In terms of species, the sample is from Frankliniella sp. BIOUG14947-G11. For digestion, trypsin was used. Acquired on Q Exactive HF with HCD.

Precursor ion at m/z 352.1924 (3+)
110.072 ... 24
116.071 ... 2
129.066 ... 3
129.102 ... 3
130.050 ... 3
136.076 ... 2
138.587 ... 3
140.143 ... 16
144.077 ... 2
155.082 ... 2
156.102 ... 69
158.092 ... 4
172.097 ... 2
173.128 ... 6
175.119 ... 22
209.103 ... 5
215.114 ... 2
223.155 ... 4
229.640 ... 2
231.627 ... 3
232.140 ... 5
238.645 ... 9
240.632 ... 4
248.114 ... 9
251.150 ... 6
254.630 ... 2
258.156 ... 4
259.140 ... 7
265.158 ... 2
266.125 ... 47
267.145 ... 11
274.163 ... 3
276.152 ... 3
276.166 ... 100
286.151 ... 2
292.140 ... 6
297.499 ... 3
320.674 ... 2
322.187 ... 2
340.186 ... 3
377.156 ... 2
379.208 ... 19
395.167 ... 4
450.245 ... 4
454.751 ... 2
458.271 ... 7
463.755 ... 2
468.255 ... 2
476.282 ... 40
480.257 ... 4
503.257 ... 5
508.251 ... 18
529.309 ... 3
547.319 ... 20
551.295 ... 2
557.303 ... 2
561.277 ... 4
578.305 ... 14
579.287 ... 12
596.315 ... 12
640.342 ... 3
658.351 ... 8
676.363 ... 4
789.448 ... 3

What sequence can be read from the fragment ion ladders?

Neutral mass 1053.555 Da (precursor m/z 352.1924, 3+).

y ions in order from the C-terminus, measured from water plus a proton (19.018):
y1 175.119: +156.101 = R
y2 276.166: +101.047 = T
y 476.282: +200.116 = a gap consistent with L/I + S, or T + V
y 547.319: +71.037 = A
y 676.363: +129.044 = E
y 789.448: +113.085 = L/I
How far from the last y ion to MH+? 265.11 = a gap consistent with H + Q

The b ions, taken from the N-terminus, build up from a proton (1.007):
b 129.066: +128.059 = a gap consistent with Q, or A + G
b 266.125: +137.059 = H
b 379.208: +113.083 = L/I
b 508.251: +129.043 = E
b 579.287: +71.036 = A
(MH+ - H2O) less the final b ion: 457.27 = a gap that this step does not resolve

That gives <128.059>HLEA<200.116>TR; these steps do not settle the rest. L is written for L/I.

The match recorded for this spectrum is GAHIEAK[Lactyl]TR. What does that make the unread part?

The gap of 128.059 is GA, calculated 128.059.
The gap of 200.116 is K[Lactyl], calculated 200.116.
The whole peptide comes to 1053.557 Da, against 1053.555 measured.

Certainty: 90%
Peaks accounted for: 110.072 imm. H | 129.066 b2 | 138.587 y2^2+ | 158.092 y1-NH3 | 175.119 y1 | 209.103 AH internal | 223.155 HI-CO internal | 229.640 y3-H2O^2+ | 238.645 y3^2+ | 248.114 b3-H2O | 251.150 HI internal | 254.630 b5^2+ | 258.156 y2-H2O | 259.140 y2-NH3 | 265.158 y4-H2O^2+ | 266.125 b3 | 274.163 y4^2+ | 276.166 y2 | 322.187 AHI internal | 379.208 b4 | 454.751 y7-H2O^2+ | 458.271 y3-H2O | 463.755 y7^2+ | 476.282 y3 | 480.257 a5 | 508.251 b5 | 529.309 y4-H2O | 547.319 y4 | 551.295 a6 | 561.277 b6-H2O | 579.287 b6 | 658.351 y5-H2O | 676.363 y5 | 789.448 y6